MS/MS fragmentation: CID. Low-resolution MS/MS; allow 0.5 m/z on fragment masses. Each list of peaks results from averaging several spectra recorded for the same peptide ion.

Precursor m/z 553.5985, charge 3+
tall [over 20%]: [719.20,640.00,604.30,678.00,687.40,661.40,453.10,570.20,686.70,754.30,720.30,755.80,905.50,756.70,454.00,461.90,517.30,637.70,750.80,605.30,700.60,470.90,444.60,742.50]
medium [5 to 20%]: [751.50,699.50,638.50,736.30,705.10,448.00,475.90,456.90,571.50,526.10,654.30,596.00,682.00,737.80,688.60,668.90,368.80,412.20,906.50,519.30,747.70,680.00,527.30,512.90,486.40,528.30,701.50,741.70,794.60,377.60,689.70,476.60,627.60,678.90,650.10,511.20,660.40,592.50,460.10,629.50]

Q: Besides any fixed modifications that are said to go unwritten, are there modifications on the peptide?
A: Modifications to report: none.

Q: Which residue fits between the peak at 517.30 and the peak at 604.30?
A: The gap comes to 87.00. The residue that fits is serine (S), residue mass 87.03.

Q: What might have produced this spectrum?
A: ASKPGEPSWDSPWSK
P(correct): 99%

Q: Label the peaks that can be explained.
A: 517.30 y(4) | 604.30 y(5) | 719.20 y(6) | 905.50 y(7) | 453.10 y(7)²⁺ | 686.70 y(12)²⁺ | 750.80 y(13)²⁺ | 794.60 y(14)²⁺ | 570.20 b(6) | 754.30 b(8) | 470.90 b(9)²⁺ | 605.30 y(5) iso1 | 720.30 y(6) iso1 | 906.50 y(7) iso1

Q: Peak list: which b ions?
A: b6, b8 and b9.

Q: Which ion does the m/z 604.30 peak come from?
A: m/z 604.30 is assigned as y(5), that is, the last 5 residues (SPWSK), charge 1+.